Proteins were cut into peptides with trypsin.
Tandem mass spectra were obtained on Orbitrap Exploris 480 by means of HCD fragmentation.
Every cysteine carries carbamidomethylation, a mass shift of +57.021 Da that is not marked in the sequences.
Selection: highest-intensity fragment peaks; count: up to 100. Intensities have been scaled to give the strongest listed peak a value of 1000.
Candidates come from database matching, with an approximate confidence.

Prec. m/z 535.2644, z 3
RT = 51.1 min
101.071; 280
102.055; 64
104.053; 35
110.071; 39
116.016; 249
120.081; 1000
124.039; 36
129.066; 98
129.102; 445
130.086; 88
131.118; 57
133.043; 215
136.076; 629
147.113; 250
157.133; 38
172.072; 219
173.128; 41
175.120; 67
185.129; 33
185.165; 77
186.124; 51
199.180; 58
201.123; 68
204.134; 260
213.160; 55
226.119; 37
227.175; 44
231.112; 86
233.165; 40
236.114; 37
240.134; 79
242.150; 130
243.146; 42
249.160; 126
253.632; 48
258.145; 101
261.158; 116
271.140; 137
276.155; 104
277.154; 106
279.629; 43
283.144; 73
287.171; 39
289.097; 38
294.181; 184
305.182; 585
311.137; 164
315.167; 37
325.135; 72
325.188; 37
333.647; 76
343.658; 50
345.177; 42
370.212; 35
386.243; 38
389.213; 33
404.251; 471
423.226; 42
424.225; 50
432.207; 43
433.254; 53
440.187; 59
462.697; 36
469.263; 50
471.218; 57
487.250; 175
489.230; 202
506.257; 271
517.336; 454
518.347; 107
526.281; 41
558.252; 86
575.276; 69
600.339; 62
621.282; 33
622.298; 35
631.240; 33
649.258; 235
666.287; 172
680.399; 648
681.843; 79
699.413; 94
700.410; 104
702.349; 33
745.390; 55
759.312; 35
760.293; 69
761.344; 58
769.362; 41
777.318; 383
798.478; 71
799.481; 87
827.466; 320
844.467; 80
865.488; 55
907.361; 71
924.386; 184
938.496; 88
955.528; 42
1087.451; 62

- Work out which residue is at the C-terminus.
  Lysine, symbol K.

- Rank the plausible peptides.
  KESSGCQFYIVTGK (very strong, 99%)

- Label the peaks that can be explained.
  imm F 120.08
y6 680.40
imm Y 136.08
y3 305.18
y4 404.25
y5 517.34
y1-H2O 129.10
b7 777.32
y7 827.47
imm Q 101.07
y2 204.13
y1 147.11
b6 649.26
imm C(cam) 133.04
b5 489.23
b8 924.39
internal FY 311.14
internal YI-CO 249.16
internal YI 277.15
b2 258.15
y1-NH3 130.09
y8-NH3 938.50
b2-H2O 240.13
internal IV-CO 185.17
internal FY-CO 283.14
b6(2+) 325.14
b8-NH3 907.36
b7-NH3 760.29
internal VT 201.12
imm E 102.06
b9 1087.45
b5-H2O 471.22
internal IV 213.16
y2-H2O 186.12
internal FYI 424.23
y8-H2O(2+) 469.26
b4 432.21
b3 345.18
y8 955.53
internal VT-CO 173.13
y3-H2O 287.17
y4-H2O 386.24
internal CQ 289.10
b5-H2O(2+) 236.11
b8(2+) 462.70
b7-H2O 759.31